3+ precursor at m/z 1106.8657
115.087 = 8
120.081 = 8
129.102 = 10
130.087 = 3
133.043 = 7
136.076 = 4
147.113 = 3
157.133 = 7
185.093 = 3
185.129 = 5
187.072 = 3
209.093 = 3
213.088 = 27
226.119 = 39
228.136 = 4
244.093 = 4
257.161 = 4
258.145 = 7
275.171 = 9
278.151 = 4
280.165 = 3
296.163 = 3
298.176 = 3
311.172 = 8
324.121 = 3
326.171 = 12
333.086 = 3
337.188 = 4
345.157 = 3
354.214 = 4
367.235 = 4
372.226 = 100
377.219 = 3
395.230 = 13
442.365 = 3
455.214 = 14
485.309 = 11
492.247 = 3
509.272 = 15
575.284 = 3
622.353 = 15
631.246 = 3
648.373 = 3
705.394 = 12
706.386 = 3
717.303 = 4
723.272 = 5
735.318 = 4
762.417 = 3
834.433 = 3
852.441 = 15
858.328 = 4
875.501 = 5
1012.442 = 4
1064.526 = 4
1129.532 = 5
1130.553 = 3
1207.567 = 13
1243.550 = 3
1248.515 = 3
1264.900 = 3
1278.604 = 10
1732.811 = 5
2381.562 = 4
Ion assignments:
| m/z | ion |
|---|---|
| 147.11 | y1 |
| 275.17 | y2 |
| 372.23 | y3 |
| 485.31 | y4 |
| 648.37 | y5 |
| 762.42 | y6 |
| 875.50 | y7 |
| 1207.57 | y10 |
| 1278.60 | y11 |
| 1732.81 | y15 |
| 185.13 | b2 |
| 575.28 | b6 |
| 735.32 | b7 |
| 1129.53 | b11 |
| 129.10 | y1-H2O |
| 130.09 | y1-NH3 |
| 257.16 | y2-H2O |
| 258.15 | y2-NH3 |
| 354.21 | y3-H2O |
| 717.30 | b7-H2O |
| 1012.44 | b10-H2O |
| 157.13 | a2 |
| 185.09 | internal PD-CO |
| 187.07 | internal GE |
| 213.09 | internal PD |
| 226.12 | internal PQ |
| 228.14 | internal NL |
| 244.09 | internal GEG |
| 278.15 | internal PPT-H2O |
| 280.17 | internal PTV-H2O |
| 296.16 | internal PPT |
| 298.18 | internal PTV |
| 326.17 | internal PDL |
| 333.09 | internal GC(cam)D |
| 395.23 | internal PPTV |
| 455.21 | internal EPDL |
| 509.27 | internal PPTVN |
| 622.35 | internal PPTVNL |
| 120.08 | Imm-F |
| 133.04 | Imm-C(cam) |
| 136.08 | Imm-Y |
Ranked matches: {"AIGEGFC(cam)PPTVNLTEPDLEAGC(cam)DLNYLPQK": "high"}
Mods: carbamidomethylation on C7 and carbamidomethylation on C22
Formula: C145H224N36O49S2
Calculated monoisotopic mass: 3317.5584 Da
Backbone bonds with an ion: 14 of 29
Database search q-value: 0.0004
From protein: 3-oxoacyl-[acyl-carrier-protein] synthase 2 (HMPREF9195_00445, A0AA87NNG3)
Position in protein: 357-386

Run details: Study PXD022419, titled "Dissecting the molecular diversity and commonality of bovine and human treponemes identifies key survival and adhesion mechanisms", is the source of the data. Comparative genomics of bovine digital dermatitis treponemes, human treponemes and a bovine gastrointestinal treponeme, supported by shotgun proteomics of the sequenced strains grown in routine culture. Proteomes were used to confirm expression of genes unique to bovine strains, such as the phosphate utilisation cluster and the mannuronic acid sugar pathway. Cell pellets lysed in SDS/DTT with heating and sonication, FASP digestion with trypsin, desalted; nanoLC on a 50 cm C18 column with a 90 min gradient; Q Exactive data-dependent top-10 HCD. Recorded for this sample: organism: Treponema sp. T19; material: cell pellet. Cleavage enzyme: trypsin. MS instrument: Q Exactive.